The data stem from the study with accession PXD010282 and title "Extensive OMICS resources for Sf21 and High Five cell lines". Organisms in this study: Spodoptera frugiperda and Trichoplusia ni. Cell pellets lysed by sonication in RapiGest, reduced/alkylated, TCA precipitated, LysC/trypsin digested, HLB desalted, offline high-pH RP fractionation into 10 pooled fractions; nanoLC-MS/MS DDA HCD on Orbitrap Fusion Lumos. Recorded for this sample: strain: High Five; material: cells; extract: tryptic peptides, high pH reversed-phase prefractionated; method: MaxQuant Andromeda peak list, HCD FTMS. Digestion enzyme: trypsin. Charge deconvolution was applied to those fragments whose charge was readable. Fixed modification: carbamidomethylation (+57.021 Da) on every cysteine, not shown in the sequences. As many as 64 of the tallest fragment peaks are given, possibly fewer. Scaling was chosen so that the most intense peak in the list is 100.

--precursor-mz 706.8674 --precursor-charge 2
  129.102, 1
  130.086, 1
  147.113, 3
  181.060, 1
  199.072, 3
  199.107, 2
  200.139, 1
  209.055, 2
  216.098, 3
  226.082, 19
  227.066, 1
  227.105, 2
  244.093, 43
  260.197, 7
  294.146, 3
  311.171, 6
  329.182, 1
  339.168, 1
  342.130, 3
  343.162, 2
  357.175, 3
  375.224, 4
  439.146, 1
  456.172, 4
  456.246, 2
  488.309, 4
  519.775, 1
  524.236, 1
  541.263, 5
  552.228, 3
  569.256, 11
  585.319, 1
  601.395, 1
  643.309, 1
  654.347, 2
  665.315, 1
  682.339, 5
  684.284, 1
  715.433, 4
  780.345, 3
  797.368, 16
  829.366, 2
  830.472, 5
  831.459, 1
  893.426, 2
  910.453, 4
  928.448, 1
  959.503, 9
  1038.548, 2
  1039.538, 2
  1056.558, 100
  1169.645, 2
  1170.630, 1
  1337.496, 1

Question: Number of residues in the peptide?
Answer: Length: 12 residues.

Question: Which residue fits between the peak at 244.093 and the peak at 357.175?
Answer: The step is 113.082; leucine or isoleucine (L/I) has residue mass 113.084 and matches it.

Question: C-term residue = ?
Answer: Residue: lysine (K).

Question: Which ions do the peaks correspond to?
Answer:
* 147.113 = y1 +K
* 260.197 = y2 +L
* 375.224 = y3 +D
* 488.309 = y4 +I
* 601.395 = y5 +L
* 715.433 = y6 +N
* 830.472 = y7 +D
* 959.503 = y8 +E
* 1056.558 = y9 +P
* 1169.645 = y10 +I
* 585.319 = y10++
* 244.093 = b2 +EN
* 357.175 = b3 +I
* 129.102 = y1-H2O
* 130.086 = y1-NH3
* 1038.548 = y9-H2O
* 1039.538 = y9-NH3
* 519.775 = y9-H2O++
* 226.082 = b2-H2O
* 227.066 = b2-NH3
* 339.168 = b3-H2O
* 216.098 = a2
* 329.182 = a3
* 199.107 = internal PE-CO
* 227.105 = internal PE
* 342.130 = internal PED
* 343.162 = internal DNL
* 456.172 = internal PEDN
* 456.246 = internal DNLI
* 569.256 = internal PEDNL
* 682.339 = internal PEDNLI

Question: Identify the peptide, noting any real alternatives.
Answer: ENIPEDNLIDLK (prob. 99%)

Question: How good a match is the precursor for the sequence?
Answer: The error is +0.5 ppm, given a calculated m/z of 706.8670.

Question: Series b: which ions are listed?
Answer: b2 and b3.

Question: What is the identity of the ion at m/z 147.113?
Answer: At m/z 147.113: y1, corresponding to the last residue (K), charge 1+.